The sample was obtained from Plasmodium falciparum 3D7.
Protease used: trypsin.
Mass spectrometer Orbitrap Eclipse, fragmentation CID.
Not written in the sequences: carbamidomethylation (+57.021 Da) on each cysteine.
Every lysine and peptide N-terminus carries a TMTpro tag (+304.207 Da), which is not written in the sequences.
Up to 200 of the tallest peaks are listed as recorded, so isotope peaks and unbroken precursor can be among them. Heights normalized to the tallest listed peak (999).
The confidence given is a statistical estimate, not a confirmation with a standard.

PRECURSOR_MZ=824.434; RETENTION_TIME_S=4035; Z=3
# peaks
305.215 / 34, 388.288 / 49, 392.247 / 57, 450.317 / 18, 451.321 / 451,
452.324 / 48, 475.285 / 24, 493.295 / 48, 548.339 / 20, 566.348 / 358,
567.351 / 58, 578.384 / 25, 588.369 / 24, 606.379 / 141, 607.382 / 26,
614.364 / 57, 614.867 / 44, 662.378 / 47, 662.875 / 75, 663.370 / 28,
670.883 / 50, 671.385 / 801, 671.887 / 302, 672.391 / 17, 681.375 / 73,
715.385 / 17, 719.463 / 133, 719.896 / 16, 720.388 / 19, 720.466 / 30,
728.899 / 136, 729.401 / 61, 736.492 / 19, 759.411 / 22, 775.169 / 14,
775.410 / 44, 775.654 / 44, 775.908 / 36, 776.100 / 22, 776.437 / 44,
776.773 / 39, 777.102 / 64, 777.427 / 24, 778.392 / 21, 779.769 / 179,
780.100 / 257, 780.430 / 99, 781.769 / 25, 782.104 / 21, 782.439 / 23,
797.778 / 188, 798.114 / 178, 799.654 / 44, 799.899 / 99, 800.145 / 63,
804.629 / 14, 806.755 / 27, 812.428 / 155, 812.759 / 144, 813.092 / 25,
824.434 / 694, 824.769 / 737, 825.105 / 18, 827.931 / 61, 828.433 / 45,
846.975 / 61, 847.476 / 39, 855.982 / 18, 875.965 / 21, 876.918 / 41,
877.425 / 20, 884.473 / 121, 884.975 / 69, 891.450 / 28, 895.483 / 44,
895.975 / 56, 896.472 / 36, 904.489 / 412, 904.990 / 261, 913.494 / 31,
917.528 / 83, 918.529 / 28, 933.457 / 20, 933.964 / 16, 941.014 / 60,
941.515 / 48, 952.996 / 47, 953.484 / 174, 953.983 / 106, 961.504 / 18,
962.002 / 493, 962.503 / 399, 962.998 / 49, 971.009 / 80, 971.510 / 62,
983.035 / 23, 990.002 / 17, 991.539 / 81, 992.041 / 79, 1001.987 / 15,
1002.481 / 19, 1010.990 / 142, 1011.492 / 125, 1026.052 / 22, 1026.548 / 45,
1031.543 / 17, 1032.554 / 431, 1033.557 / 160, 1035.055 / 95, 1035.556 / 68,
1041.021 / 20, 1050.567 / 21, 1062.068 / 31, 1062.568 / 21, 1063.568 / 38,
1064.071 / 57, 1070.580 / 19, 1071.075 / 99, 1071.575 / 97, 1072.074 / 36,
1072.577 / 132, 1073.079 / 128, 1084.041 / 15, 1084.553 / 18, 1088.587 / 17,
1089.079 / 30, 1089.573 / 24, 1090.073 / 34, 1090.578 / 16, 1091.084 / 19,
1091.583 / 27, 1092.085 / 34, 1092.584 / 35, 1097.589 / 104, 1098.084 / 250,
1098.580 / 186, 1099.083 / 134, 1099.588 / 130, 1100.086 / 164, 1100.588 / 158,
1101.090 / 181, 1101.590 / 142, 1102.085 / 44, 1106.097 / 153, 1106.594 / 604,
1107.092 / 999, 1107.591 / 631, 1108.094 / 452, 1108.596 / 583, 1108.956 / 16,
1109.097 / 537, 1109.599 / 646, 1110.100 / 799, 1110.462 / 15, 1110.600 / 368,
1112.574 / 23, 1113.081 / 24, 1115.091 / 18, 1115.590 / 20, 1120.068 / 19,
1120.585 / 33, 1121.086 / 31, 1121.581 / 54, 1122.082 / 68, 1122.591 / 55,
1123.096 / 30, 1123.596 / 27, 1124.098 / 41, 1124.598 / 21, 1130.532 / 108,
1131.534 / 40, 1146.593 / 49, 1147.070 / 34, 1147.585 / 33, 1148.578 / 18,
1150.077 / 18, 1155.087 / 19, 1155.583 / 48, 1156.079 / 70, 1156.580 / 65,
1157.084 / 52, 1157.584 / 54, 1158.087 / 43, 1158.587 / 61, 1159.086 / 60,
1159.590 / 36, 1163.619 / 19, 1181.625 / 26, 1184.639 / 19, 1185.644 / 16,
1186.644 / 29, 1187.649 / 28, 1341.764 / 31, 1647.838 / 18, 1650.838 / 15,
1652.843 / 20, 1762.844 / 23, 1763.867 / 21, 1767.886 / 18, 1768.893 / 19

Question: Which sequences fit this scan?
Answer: STLLS[Phospho]EDNKNDDK (prob. 99%)

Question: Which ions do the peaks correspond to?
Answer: 305.215 tag ion, 392.247 b1, 451.321 y1, 452.324 y1+i, 475.285 b2-18, 493.295 b2, 548.339 y2-18, 566.348 y2, 567.351 y2+i, 578.384 a3, 588.369 b3-18, 606.379 b3, 607.382 b3+i, 614.364 y5(2+), 614.867 y5(2+)+i, 662.378 y6-18(2+), 662.875 y6-17(2+), 671.385 y6(2+), 671.887 y6(2+)+i, 672.391 y6(2+)+2i, 681.375 y3, 719.463 b4, 719.896 y7-18(2+), 720.388 y7-17(2+), 720.466 b4+i, 728.899 y7(2+), 729.401 y7(2+)+i, 778.392 y4-17, 824.434 precursor(3+), 824.769 precursor(3+)+i, 825.105 precursor(3+)+2i, 827.931 y9-98(2+), 828.433 y9-98(2+)+i, 846.975 b10-98(2+), 847.476 b10-98(2+)+i, 876.918 y9(2+), 877.425 y9(2+)+i, 884.473 y10-98(2+), 884.975 y10-98(2+)+i, 904.489 b11-98(2+), 904.990 b11-98(2+)+i, 917.528 b6-98, 918.529 b6-98+i, 933.457 y10(2+), 933.964 y10(2+)+i, 941.014 y11-98(2+), 941.515 y11-98(2+)+i, 953.484 b11(2+), 953.983 b11(2+)+i, 962.002 b12-98(2+), 962.503 b12-98(2+)+i, 962.998 b12-98(2+)+2i, 990.002 y11(2+), 991.539 y12-98(2+), 992.041 y12-98(2+)+i, 1001.987 b12-18(2+), 1002.481 b12-18(2+)+i, 1010.990 b12(2+), 1011.492 b12(2+)+i, 1032.554 b7-98, 1033.557 b7-98+i, 1130.532 b7, 1131.534 b7+i, 1146.593 b8-98, 1341.764 y6

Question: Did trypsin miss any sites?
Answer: Number missed: 1, directly after K9.

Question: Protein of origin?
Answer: Ribonuclease, putative (PF3D7_0615400, C6KSZ5), residues 137 to 149.

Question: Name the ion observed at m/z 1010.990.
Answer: m/z 1010.990 is b12(2+): the first 12 residues (STLLSEDNKNDD), charge 2+.

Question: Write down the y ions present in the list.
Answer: y1, y2, y3, y5, y6, y7, y9, y10 and y11.